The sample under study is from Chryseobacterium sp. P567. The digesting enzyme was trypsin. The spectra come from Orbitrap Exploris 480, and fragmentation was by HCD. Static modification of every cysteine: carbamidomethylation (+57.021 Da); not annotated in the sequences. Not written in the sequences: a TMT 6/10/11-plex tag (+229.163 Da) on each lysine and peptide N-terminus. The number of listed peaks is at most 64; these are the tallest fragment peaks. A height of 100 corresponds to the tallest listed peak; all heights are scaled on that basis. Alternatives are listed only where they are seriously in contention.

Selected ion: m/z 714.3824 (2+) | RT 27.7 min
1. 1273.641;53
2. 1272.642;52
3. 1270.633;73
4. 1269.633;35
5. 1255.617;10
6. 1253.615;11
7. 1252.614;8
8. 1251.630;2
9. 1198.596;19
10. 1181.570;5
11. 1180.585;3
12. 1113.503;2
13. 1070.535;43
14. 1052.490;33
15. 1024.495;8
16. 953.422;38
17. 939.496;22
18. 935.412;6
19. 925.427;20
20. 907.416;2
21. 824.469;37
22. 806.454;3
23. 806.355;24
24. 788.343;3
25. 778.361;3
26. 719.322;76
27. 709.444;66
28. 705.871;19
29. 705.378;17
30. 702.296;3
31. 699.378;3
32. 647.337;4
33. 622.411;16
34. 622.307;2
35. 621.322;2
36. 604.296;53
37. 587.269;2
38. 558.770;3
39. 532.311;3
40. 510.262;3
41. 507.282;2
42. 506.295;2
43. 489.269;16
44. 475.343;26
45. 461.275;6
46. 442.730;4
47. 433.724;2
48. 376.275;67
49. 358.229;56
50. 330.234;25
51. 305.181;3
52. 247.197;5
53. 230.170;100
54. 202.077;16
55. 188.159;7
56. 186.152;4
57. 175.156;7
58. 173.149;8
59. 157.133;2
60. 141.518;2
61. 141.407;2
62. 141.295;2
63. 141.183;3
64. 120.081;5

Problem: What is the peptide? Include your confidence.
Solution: QMDDSFVK
Posterior probability: 99%

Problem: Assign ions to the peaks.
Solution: 120.081 = imm F, 230.170 = tag ion, 330.234 = a1, 358.229 = b1, 376.275 = y1, 461.275 = a2, 475.343 = y2, 489.269 = b2, 587.269 = b3-NH3, 604.296 = b3, 622.411 = y3, 702.296 = b4-NH3, 705.378 = p-H2O 2+, 705.871 = p-NH3 2+, 709.444 = y4, 719.322 = b4, 778.361 = a5, 788.343 = b5-H2O, 806.355 = b5, 806.454 = y5-H2O, 824.469 = y5, 925.427 = a6, 935.412 = b6-H2O, 939.496 = y6, 953.422 = b6, 1024.495 = a7, 1052.490 = b7, 1070.535 = y7